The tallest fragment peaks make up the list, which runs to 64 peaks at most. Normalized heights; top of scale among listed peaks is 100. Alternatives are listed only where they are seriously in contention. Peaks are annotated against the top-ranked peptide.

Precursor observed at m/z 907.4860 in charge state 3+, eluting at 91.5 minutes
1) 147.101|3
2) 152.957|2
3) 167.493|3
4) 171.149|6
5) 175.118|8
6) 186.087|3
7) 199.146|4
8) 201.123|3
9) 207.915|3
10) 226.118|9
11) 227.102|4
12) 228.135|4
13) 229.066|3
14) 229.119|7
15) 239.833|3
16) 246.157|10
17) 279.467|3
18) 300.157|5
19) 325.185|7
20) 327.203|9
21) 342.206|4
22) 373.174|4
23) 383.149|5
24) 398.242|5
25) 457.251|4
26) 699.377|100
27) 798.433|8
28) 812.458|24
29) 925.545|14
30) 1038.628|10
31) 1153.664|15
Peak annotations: y1 (175.118), y2 (246.157), y7 (812.458), y8 (925.545), y9 (1038.628), y10 (1153.664), b2 (199.146), b3 (327.203), b4 (398.242), b7 (699.377), b8 (798.433), a2 (171.149), int AN (186.087), int VE-CO (201.123), int PQ (226.118), int VQ (228.135), int VE (229.119), int EAV (300.157), int PQV (325.185), int LDL (342.206), int ATEA (373.174)
Best hit: VVQATEAVEGDVAANLDLLIPQVEAR, high
Elemental formula: C118H198N32O41 | Calculated monoisotopic mass: 2719.4392 Da | Bonds covered: 11 of 25 | Protein: Acetolactate synthase (MMYC01_209728, A0A175VPN9) | Protein's organism: Madurella mycetomatis

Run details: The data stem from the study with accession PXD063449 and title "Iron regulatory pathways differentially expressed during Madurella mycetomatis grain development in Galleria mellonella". Sample organism: Madurella mycetomatis. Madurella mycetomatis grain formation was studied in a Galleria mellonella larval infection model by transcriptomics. Mycelia grown 7 days in iron-deplete medium, ground in liquid nitrogen, SDS lysis, FASP tryptic digest; 250 ng peptides on Dionex RSLCnano with Q Exactive, 2 h 13 min gradient, Top15 DDA; Proteome Discoverer search. Sample conditions: strain: MM55; material: mycelia; treatment: iron limitation; time: 7 days; medium: iron-deplete yeast nitrogen base with glucose and glutamine, pH 6.5; extract: SDS lysate, FASP tryptic digest. Enzyme: trypsin. Recorded with HCD fragmentation (instrument: Q Exactive).